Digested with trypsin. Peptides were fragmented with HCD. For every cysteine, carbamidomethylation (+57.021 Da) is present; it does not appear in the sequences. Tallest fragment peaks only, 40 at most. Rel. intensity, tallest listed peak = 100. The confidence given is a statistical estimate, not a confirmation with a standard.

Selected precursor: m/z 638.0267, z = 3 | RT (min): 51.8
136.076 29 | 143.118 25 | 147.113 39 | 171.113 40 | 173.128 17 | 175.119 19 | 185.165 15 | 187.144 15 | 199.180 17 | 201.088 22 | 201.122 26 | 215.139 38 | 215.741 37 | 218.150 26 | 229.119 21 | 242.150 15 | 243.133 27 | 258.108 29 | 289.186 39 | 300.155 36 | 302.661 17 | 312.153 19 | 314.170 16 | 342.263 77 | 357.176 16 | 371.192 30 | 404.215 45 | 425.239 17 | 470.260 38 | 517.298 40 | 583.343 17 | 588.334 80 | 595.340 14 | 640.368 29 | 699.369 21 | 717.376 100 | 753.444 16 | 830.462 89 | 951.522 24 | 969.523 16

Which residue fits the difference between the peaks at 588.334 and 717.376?
Gap: 129.042 | Match: glutamate (E) | Residue mass: 129.043

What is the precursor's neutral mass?
M = (m/z − 1.00728) × 3 = 1911.058 Da.

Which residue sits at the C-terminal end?
Lysine, symbol K.

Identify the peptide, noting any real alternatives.
LGAEVLGIDTLLEAIDAAK
Estimated confidence: confident, 99%

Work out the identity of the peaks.
- 143.118: a2
- 147.113: y1
- 171.113: b2
- 187.144: TL-CO internal
- 201.088: AE internal
- 201.122: y2-NH3
- 215.139: TL internal
- 218.150: y2
- 229.119: EV internal
- 242.150: b3
- 243.133: LE internal
- 258.108: GAE internal
- 289.186: y3
- 300.155: AEV internal
- 314.170: LEA internal
- 357.176: GAEV internal
- 371.192: b4
- 404.215: y4
- 470.260: b5
- 517.298: y5
- 583.343: b6
- 588.334: y6
- 640.368: b7
- 699.369: y7-H2O
- 717.376: y7
- 753.444: b8
- 830.462: y8
- 951.522: b10-H2O
- 969.523: b10

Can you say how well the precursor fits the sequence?
The error is +0.9 ppm, given a calculated m/z of 638.0261.

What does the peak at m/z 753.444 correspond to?
That's b8 at m/z 753.444, in other words the first 8 residues (LGAEVLGI), charge 1+.